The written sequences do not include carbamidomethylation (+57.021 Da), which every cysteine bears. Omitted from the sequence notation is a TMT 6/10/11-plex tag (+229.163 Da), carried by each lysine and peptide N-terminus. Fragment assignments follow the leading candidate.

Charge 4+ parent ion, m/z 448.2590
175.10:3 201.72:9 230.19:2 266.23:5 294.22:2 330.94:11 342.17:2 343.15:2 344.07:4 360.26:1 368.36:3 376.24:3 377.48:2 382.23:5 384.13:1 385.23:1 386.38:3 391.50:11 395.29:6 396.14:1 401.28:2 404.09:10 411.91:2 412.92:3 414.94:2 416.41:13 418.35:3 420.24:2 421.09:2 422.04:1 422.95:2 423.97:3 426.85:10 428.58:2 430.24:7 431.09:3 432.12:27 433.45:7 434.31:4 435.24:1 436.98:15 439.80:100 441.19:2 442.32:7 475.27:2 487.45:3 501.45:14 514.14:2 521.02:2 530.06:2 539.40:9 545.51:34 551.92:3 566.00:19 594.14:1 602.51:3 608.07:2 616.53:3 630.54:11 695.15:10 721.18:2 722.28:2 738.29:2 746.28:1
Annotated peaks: y9²⁺ = 545.51, b6²⁺ = 566.00, b4²⁺ = 436.98, b5²⁺ = 501.45, b7²⁺ = 630.54, b8²⁺ = 695.15, y3²⁺ = 201.72, b10³⁺ = 539.40, y6²⁺ = 395.29, y1 = 175.10, y10²⁺ = 602.51
Proposed peptide: KLTAEEEEARR, probability 99%
Modifications: only the fixed ones
Formula: C70[13C]8H134N20[15N]2O25
Monoisotopic mass: 1789.0100 Da
Error: -1.7 ppm
Matched intensity: 31%
Cleavages seen: 8 of 10
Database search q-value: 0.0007
Organism: Homo sapiens
Measured neutral mass: 1789.007 Da
Order taken from the database: T3-A4, A9-R10

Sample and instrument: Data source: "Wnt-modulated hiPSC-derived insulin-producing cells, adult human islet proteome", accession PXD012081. The sample comes from Homo sapiens. The sample: run type: fraction series; material: hiPSC-derived pancreatic endocrine cells and adult pancreatic islets (mixed in TMT pool); extract: basic pH reversed-phase peptide fraction. Protease used: trypsin. Acquired on Orbitrap Fusion with CID. Fragment tolerance: 0.5 m/z.